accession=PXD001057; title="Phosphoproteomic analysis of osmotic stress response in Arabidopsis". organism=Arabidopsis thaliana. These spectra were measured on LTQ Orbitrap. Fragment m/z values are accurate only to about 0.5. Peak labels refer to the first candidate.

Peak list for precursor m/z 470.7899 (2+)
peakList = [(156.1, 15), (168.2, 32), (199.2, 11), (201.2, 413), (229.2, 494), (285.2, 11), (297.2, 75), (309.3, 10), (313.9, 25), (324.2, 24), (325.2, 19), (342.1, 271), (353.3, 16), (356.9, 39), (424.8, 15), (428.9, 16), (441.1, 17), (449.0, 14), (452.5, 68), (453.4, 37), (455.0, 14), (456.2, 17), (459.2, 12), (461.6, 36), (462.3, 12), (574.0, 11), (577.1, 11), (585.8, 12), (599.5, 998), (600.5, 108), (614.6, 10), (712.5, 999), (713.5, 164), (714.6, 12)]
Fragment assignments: none
Peptide: unidentified
Measured neutral mass: 939.565 Da